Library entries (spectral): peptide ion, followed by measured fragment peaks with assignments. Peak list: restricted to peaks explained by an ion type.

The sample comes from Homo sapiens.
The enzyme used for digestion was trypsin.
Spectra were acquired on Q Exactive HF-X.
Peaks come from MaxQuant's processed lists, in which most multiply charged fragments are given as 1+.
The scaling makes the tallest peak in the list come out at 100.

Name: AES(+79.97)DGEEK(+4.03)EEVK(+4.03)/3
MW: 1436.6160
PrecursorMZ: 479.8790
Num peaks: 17
201.087 29 b(2)
250.207 39 y(2)
361.238 5 y(3)-18
379.250 5 y(3)
385.228 4 y(6)(2+)
391.211 6 internal-EEK(+4.03)
490.277 8 y(4)-18
508.294 15 y(4)
571.197 3 b(6)-98
640.410 10 y(5)
751.442 11 y(6)-18
769.460 11 y(6)
898.494 7 y(7)
955.521 31 y(8)
1070.545 10 y(9)
1139.567 100 y(10)-98
1268.611 39 y(11)-98
Certainty: very high

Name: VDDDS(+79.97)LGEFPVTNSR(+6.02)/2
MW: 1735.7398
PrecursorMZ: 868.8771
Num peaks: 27
215.103 6 b(2)
231.062 3 internal-DD
251.147 2 y(2)-17
268.171 6 y(2)
330.129 3 b(3)
346.089 3 internal-DDD
382.214 7 y(3)
445.156 4 b(4)
483.262 23 y(4)
514.177 4 b(5)-98
582.334 3 y(5)
627.262 9 b(6)-98
662.354 5 y(6)-17
679.384 100 y(6)
684.284 4 b(7)-98
809.431 3 y(7)-17
813.325 12 b(8)-98
826.453 62 y(7)
955.493 21 y(8)
994.503 4 y(9)-18
1012.517 100 y(9)
1125.602 12 y(10)
1194.621 12 y(11)-98
1292.604 2 y(11)
1309.660 4 y(12)-98
1424.680 3 y(13)-98
1539.700 2 y(14)-98
Certainty: very high

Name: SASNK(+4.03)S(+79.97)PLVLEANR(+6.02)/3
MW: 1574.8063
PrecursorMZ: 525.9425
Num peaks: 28
201.088 5 internal-EA
213.160 4 internal-LV
215.140 5 internal-LE-28
243.135 5 internal-LE
246.108 2 b(3)
278.158 5 y(2)-17
304.676 4 y(5)(2+)
329.678 4 b(7)-98(2+)
334.205 4 internal-SNK(+4.03)
349.194 5 y(3)-17
366.220 31 y(3)
474.254 10 b(5)-18
477.247 5 y(4)-18
478.239 5 y(4)-17
492.271 5 b(5)
495.262 54 y(4)
561.296 7 b(6)-98
591.326 5 y(5)-17
608.348 100 y(5)
658.350 6 b(7)-98
707.419 46 y(6)
771.436 18 b(8)-98
841.415 15 a(8)
869.409 8 b(8)
870.502 6 b(9)-98
917.558 17 y(8)
986.577 19 y(9)-98
1084.537 2 y(9)
Certainty: high

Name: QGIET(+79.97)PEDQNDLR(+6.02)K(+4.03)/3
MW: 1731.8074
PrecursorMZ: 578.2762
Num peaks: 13
282.148 14 b(3)-17
383.728 30 y(6)-17(2+)
391.243 23 internal-DLR(+6.02)
410.205 15 b(4)-18
426.344 41 y(3)
449.754 13 y(7)(2+)
541.369 14 y(4)
655.415 25 y(5)
783.475 27 y(6)
898.498 51 y(7)
1124.593 100 y(9)
1207.639 74 y(10)-98
1336.675 24 y(11)-98
Certainty: very high

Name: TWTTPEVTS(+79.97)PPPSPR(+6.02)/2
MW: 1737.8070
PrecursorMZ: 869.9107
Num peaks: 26
227.103 6 internal-PE
260.140 30 a(2)
278.192 6 y(2)
288.135 39 b(2)
326.172 5 internal-PEV
371.171 12 b(3)-18
389.183 6 b(3)
427.217 2 internal-TPEV
454.211 5 y(8)-17(2+)
462.279 3 y(4)
472.221 16 b(4)-18
559.330 4 y(5)
625.300 14 y(11)(2+)
656.384 100 y(6)
797.385 2 b(7)-18
820.927 3 precursor-98(2+)
823.390 3 y(7)
826.454 10 y(8)-98
924.439 9 y(8)
1023.501 7 y(9)
1151.617 41 y(11)-98
1249.596 58 y(11)
1252.663 8 y(12)-98
1350.646 11 y(12)
1353.715 14 y(13)-98
1451.699 15 y(13)
Certainty: very high